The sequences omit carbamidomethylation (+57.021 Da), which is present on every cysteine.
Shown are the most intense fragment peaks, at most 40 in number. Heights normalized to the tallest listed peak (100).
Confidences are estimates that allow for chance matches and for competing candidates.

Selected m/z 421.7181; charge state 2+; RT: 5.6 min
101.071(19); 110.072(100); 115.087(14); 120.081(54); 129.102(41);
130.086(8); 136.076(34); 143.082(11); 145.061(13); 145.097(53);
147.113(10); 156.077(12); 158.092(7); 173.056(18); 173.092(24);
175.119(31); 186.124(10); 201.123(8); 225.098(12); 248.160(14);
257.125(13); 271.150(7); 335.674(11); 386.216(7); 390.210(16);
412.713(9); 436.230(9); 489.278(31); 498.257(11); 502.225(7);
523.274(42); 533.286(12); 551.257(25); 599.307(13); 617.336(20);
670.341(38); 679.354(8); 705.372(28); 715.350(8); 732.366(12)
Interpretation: HSLMQAR
Posterior probability: 0.90
Modified residues: none; Chemical formula: C34H59N13O10S; Mass error: -1.4 ppm; Cleavages seen: 3 of 6; Protein match: Flagellar associated protein (CHLRE_03g171900v5, A0A2K3DX53); Position in protein: 479-485; Taxon: Chlamydomonas reinhardtii
Ions assigned: y1 175.119, y6 705.372, b2 225.098, y1-NH3 158.092, precursor-H2O^2 412.713, immonium Q 101.071, immonium H 110.072

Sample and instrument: The sample comes from Chlamydomonas reinhardtii. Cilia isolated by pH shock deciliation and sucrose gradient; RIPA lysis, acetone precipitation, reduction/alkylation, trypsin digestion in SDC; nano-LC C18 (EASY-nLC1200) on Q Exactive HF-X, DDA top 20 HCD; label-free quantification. Recorded for this sample: strain: 21gr (CC-1690, mt+); genotype: wild type; material: cilia. The protease here was trypsin. The spectra were recorded with HCD fragmentation.